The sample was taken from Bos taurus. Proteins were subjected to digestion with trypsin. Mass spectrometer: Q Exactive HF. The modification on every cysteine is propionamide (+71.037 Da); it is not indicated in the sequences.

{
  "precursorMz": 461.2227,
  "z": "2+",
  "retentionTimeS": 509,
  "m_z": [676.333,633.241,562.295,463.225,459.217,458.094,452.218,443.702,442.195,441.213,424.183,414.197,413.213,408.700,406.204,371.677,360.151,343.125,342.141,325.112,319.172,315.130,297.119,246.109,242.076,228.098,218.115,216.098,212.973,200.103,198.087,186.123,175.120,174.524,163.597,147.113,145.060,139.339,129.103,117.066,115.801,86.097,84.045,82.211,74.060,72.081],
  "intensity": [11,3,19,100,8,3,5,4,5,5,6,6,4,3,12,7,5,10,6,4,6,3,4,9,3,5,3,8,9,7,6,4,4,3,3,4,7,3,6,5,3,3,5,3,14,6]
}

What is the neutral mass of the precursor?
With 1.00728 as the proton mass, (m/z − 1.00728) × 2 = 920.431 Da.

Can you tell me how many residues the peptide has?
It contains 10 residues.

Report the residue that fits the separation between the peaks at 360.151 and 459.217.
Gap 99.066: valine (V), residue mass 99.068.

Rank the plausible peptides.
1. SGTNVGSSGR	99%

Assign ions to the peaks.
Imm-V (72.081) | Imm-T (74.060) | a2 (117.066) | b2 (145.060) | y1 (175.120) | internal-TN-H2O (198.087) | internal-TN (216.098) | a3 (218.115) | b3-H2O (228.098) | b3 (246.109) | y3 (319.172) | b4-H2O (342.141) | b4-NH3 (343.125) | b4 (360.151) | y4 (406.204) | y9-H2O++ (408.700) | b5-H2O (441.213) | b5-NH3 (442.195) | parent-H2O++ (452.218) | b5 (459.217) | y5 (463.225) | y6 (562.295) | y7 (676.333)

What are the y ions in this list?
y1, y3, y4, y5, y6 and y7.

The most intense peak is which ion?
The ion y5 gives the peak at m/z 463.225; it corresponds to the last 5 residues (GSSGR), charge 1+.

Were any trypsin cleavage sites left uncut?
No missed sites.

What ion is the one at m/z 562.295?
That's y6 at m/z 562.295, in other words the last 6 residues (VGSSGR), charge 1+.